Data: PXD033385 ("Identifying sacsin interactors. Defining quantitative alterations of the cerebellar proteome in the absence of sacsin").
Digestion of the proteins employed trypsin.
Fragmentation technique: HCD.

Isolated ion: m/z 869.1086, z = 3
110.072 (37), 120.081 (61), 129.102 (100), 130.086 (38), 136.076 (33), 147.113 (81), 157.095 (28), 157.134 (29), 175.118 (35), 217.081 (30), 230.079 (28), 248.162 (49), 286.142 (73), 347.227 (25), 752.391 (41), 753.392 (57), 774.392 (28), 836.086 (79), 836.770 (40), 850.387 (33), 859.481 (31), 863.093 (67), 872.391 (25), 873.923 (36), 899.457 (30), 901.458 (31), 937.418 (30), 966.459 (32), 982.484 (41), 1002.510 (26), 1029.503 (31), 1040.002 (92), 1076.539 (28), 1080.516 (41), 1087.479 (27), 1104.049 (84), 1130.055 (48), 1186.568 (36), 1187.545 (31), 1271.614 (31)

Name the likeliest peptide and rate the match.
1. VGELKDDDFERISELGAGNGGVVTK - 99%

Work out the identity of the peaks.
129.102 [a2], 1040.002 [y20^2], 1104.049 [y21^2], 147.113 [y1], 836.086 [y24^3], 286.142 [b3], 863.093 [precursor-18^3], 120.081 [immonium F], 248.162 [y2], 1130.055 [b22^2], 1080.516 [b21^2], 982.484 [y19^2], 130.086 [y1-17], 873.923 [b15^2], 966.459 [b18^2], 217.081 [int. SE], 157.095 [b2], 872.391 [b8], 347.227 [y3]